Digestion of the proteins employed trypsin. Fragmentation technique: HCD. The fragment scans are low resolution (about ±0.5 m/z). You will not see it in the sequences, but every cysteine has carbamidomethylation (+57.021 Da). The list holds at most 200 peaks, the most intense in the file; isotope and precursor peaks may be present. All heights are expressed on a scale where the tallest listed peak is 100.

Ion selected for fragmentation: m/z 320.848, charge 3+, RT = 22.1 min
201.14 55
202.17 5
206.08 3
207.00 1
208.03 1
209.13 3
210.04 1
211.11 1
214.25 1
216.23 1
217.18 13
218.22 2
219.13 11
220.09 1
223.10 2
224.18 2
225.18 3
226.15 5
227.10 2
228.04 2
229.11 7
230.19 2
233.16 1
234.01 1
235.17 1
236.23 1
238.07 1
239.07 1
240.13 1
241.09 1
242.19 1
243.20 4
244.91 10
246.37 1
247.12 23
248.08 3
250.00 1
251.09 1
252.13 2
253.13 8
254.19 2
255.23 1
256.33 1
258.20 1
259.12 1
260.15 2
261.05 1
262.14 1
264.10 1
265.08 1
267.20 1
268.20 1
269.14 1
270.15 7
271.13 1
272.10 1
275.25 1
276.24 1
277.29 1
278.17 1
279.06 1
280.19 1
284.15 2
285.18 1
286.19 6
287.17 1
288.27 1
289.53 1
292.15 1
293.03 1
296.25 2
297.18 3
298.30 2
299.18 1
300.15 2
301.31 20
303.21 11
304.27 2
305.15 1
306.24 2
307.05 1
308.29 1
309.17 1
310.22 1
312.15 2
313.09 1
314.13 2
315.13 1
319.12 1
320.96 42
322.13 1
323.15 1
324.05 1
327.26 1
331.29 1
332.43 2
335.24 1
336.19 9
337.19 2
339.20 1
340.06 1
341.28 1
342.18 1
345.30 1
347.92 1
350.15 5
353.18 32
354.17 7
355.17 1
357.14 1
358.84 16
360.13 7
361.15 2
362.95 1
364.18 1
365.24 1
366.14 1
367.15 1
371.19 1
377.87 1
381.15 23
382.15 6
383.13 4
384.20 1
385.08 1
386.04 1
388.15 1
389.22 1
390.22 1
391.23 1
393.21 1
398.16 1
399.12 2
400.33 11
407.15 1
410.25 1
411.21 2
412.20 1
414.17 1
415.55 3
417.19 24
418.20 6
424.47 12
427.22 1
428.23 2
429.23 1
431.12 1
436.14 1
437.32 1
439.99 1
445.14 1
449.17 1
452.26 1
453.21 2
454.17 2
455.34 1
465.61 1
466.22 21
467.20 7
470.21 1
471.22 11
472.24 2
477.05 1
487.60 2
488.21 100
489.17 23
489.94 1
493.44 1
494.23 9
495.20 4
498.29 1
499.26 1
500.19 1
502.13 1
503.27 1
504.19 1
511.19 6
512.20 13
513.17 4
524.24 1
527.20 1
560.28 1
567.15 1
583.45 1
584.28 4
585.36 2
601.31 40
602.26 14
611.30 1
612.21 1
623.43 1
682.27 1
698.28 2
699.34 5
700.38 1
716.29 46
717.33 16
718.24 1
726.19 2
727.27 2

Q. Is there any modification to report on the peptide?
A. None to report.

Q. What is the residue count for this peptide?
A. It has 8 residues.

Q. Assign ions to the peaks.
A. {"488.21": "y4", "201.14": "y5^3", "716.29": "y6", "601.31": "y5", "417.19": "y3", "489.17": "y4 13C", "301.31": "y5^2", "358.84": "y6^2", "717.33": "y6 13C", "602.26": "y5 13C", "424.47": "y7^2", "303.21": "y2", "471.22": "y4-NH3", "360.13": "b3", "418.20": "y3 13C", "472.24": "y4-NH3 13C", "361.15": "b3 13C"}

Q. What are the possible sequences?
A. LMDIANKR - confident

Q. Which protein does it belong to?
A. HTH-type transcriptional regulator TnrA (tnrA, Q45666), residues 59 to 66.

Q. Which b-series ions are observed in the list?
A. b3.